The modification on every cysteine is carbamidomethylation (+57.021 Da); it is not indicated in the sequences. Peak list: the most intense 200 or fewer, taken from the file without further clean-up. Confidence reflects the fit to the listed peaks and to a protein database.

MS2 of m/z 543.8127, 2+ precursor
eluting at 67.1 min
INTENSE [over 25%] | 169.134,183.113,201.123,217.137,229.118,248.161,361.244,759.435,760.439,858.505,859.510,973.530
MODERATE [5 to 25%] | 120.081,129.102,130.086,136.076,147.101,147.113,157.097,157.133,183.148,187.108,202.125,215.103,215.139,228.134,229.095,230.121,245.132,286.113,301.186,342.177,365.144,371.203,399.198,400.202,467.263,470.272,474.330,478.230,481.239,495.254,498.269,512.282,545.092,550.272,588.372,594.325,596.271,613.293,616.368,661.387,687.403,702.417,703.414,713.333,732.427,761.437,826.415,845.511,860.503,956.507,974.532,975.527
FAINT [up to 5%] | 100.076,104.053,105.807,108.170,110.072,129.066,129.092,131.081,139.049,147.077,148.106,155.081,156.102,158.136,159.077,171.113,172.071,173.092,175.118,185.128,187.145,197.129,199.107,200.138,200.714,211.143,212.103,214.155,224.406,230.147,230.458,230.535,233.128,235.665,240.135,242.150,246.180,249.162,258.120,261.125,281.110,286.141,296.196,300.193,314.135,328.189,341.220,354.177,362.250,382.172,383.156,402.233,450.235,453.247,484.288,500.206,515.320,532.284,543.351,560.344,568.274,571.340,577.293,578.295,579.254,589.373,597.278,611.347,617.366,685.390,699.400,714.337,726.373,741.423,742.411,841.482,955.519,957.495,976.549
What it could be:
1) IDVGNNLLTK (confidence 0.99)
Mods: none | Monoisotopic mass: 1085.6081 Da | Mass error: +2.5 ppm | Share of listed intensity explained: 62% | Bond coverage: 9 of 9 | Order not fixed by the main ion series: none
Labelled peaks: 147.11: y1, 248.16: y2, 361.24: y3, 474.33: y4, 588.37: y5, 702.42: y6, 759.44: y7, 858.51: y8, 973.53: y9, 229.12: b2, 328.19: b3, 613.29: b6, 726.37: b7, 129.10: y1-H2O, 130.09: y1-NH3, 230.15: y2-H2O, 571.34: y5-NH3, 685.39: y6-NH3, 741.42: y7-H2O, 742.41: y7-NH3, 841.48: y8-NH3, 955.52: y9-H2O, 956.51: y9-NH3, 481.24: b5-H2O, 596.27: b6-NH3, 201.12: a2, 300.19: a3, 157.10: internal VG, 172.07: internal GN, 187.11: internal DV-CO, 187.15: internal LT-CO, 197.13: internal LT-H2O, 200.14: internal NL-CO, 215.10: internal DV, 215.14: internal LT, 228.13: internal NL, 229.10: internal NN, 286.11: internal GNN, 341.22: internal NLL, 342.18: internal NNL, 399.20: internal GNNL, 202.13: a2 isotope, 230.12: b2 isotope, 249.16: y2 isotope, 362.25: y3 isotope, 400.20: internal GNNL isotope, 589.37: y5 isotope, 597.28: b6-NH3 isotope, 703.41: y6 isotope, 760.44: y7 isotope, 761.44: y7 2nd isotope, 859.51: y8 isotope, 974.53: y9 isotope, 975.53: y9 2nd isotope

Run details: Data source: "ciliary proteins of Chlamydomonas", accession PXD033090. Source organism: Chlamydomonas reinhardtii. Conditions of this sample: strain: 21gr (CC-1690, mt+); genotype: wild type; material: cilia. Digestion of the proteins employed trypsin. Instrument used: Q Exactive HF. Fragmentation used: HCD.